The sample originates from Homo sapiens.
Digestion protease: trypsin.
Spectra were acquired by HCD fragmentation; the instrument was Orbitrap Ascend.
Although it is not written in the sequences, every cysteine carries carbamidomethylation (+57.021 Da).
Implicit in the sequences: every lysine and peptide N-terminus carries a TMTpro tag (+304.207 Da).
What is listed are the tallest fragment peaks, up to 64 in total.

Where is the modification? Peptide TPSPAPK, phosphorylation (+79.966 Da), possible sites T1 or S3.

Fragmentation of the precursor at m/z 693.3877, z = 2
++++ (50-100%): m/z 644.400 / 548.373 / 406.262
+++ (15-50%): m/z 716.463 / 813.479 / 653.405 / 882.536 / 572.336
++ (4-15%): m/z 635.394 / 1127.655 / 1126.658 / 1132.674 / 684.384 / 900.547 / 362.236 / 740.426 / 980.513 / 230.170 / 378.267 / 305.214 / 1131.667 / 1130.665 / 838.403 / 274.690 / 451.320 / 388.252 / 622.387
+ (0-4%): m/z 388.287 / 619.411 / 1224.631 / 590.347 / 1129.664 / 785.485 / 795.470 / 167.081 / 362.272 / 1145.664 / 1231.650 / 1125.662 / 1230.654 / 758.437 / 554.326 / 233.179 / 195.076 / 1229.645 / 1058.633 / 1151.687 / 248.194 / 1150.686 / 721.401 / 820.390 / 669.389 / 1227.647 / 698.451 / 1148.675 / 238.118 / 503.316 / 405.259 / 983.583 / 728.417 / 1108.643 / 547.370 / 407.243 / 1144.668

The observation of b1 at 406.262, b2 at 503.316 and y6 at 980.513 is consistent with S3 and inconsistent with T1. The modification lies on S3, hence TPS[Phospho]PAPK.

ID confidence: 99%
What each peak is: [(644.400, "precursor-98(2+)"), (548.373, "y2"), (406.262, "b1"), (716.463, "y4"), (882.536, "y6-98"), (572.336, "b3-98"), (684.384, "precursor-18(2+)"), (740.426, "b5-98"), (980.513, "y6"), (378.267, "a1"), (305.214, "tag ion"), (838.403, "b5"), (451.320, "y1"), (619.411, "y3"), (785.485, "y5-98"), (820.390, "b5-18"), (669.389, "b4-98"), (698.451, "y4-18"), (503.316, "b2")]